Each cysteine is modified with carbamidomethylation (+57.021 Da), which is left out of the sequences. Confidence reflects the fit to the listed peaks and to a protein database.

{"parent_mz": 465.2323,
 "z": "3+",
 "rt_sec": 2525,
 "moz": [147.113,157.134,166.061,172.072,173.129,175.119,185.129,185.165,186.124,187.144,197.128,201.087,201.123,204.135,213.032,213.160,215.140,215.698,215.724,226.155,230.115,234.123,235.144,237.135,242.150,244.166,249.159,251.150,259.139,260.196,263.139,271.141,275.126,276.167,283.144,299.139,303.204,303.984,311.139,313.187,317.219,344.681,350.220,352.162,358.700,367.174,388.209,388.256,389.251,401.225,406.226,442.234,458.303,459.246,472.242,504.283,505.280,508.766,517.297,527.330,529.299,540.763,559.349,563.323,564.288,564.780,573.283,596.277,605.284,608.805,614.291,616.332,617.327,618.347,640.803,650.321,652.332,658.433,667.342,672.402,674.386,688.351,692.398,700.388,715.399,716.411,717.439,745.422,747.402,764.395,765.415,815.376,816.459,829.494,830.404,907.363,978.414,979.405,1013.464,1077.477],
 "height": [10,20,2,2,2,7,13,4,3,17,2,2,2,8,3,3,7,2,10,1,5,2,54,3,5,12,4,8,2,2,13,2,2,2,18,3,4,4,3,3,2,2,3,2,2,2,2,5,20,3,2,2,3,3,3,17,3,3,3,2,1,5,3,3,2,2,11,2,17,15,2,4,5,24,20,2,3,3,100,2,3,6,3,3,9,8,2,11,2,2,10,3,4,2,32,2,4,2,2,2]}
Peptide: LAEMDRDLM[+15.9949]VGK, 80%; or LAEM[+15.9949]DRDLMVGK, 10%
Too few site-determining ions to place the modification firmly.
Organism: Bos taurus | Neutral mass: 1392.675 Da
Fragment assignments for the first candidate:
a2: 157.134
y11^2+: 640.803
y10^2+: 605.284
y11-CH4SO^2+: 608.805
b2: 185.129
y10-CH4SO^2+: 573.283
y1: 147.113
y2: 204.135
y9^2+: 540.763
y3: 303.204
y2-H2O: 186.124
y9-CH4SO^2+: 508.766
y5: 563.323
y10-H2O^2+: 596.277

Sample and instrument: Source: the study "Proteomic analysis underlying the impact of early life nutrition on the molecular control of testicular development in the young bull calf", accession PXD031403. Sampled organism(s): Bos taurus. Conditions of this sample: material: testes parenchyma. Digestion of the proteins employed trypsin. Spectra from Q Exactive, fragmentation method HCD.